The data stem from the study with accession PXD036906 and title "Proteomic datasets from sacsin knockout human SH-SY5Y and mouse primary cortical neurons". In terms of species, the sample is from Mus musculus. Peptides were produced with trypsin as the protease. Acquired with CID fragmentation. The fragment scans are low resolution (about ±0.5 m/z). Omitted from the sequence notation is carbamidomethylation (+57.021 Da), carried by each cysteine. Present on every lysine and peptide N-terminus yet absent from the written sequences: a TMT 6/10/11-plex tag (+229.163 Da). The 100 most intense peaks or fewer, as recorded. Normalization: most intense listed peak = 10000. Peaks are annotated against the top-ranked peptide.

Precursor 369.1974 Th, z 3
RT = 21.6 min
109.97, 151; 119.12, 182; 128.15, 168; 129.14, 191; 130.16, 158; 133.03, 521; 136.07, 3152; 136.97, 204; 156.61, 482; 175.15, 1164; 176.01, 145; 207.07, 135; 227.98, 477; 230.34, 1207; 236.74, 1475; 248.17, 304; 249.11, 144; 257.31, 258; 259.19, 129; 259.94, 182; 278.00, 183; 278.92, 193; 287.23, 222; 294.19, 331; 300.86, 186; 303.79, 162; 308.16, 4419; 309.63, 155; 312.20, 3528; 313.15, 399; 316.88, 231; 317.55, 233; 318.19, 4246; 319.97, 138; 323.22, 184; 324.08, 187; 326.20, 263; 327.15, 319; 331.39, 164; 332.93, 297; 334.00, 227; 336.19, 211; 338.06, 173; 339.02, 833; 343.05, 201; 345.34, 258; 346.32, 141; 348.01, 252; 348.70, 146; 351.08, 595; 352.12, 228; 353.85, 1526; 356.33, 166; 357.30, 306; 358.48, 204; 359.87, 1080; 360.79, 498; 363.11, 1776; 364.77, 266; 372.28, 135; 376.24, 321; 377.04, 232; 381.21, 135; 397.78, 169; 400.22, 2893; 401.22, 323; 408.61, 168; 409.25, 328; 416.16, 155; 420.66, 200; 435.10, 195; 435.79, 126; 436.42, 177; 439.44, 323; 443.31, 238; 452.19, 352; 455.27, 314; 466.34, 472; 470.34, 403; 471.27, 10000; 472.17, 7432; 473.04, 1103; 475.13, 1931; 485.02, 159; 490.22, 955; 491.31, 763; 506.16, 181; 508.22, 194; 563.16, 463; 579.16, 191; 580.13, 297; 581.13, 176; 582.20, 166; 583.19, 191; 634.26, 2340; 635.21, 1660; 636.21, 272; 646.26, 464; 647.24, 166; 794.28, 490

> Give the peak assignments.
136.07 -> immonium Y, 175.15 -> y1, 287.23 -> b1, 312.20 -> y2, 353.85 -> y5^2, 363.11 -> p-H2O^3, 400.22 -> b2, 401.22 -> b2 isotope, 443.31 -> a3, 466.34 -> b6^2, 471.27 -> b3, 472.17 -> y3, 473.04 -> y3 isotope, 634.26 -> b4, 794.28 -> b5

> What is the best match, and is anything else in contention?
GLAYCHR
Confidence in the match: 0.99

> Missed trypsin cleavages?
No missed cleavages.